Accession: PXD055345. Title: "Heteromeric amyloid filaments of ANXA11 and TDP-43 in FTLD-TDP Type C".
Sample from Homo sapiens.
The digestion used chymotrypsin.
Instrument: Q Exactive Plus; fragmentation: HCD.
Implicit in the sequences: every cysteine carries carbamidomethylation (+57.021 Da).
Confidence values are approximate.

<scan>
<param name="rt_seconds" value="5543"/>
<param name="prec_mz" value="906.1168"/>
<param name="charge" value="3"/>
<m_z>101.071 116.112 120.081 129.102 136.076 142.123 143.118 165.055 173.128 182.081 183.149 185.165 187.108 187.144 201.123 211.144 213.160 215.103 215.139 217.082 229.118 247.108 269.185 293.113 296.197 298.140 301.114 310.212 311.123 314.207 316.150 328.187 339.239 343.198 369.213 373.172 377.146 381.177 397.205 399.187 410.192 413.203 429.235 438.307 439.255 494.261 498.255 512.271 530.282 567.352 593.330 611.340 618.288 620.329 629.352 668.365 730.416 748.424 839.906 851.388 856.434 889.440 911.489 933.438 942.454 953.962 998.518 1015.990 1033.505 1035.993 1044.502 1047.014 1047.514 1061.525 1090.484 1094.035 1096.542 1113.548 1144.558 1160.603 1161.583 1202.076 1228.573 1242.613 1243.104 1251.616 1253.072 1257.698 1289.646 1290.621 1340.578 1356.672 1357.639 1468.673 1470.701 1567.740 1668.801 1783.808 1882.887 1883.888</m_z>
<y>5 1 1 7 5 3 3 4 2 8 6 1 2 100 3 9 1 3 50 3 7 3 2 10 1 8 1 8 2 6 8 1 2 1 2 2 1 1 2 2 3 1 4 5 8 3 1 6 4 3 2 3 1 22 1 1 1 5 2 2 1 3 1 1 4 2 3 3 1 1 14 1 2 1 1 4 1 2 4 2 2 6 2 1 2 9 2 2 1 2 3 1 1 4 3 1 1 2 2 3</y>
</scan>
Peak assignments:
ion	m/z
Q immonium	101.071
F immonium	120.081
Y immonium	136.076
int(TV-CO)	173.128
y1	182.081
int(PI-CO)	183.149
int(IV-CO)	185.165
int(VD-CO)	187.108
a2	187.144
int(TV)	201.123
int(PI)	211.144
int(IV)	213.160
int(VD)	215.103
b2	215.139
int(DT)	217.082
int(VE)	229.118
y2-H2O	293.113
b3-H2O	296.197
int(VDT-H2O)	298.140
int(GDQ)	301.114
int(PIV)	310.212
y2	311.123
b3	314.207
int(VDT)	316.150
int(IVD)	328.187
int(KPI)	339.239
int(DTVG)	373.172
int(GFGD)	377.146
y3	410.192
b4	429.235
int(KPIV)	438.307
int(PIVE)	439.255
b5-H2O	512.271
b5	530.282
b6-H2O	611.340
y5	620.329
b6	629.352
b7-H2O	668.365
y6-H2O	730.416
y6	748.424
y14++	856.434
y7	911.489
y16++	942.454
y8	998.518
y17++	1015.990
y18-NH3++	1035.993
y18++	1044.502
y19++	1094.035
y9	1113.548
y20++	1144.558
y21++	1202.076
y10	1228.573
y22-NH3++	1243.104
y22++	1251.616
y11	1356.672
y12	1470.701
y16	1883.888
Sequence: TIVDTVGFGDQINKDDSYKPIVEY (prob. 0.99)
Modifications: none
Formula: C122H186N28O42
Intensity explained: 82%
Backbone bonds with an ion: 19 of 23
From protein: Septin-11 (SEPTIN11, Q9NVA2)
Neutral mass: 2715.329 Da
Order taken from the database: T1-I2, G9-D10, Q11-I12, P20-I21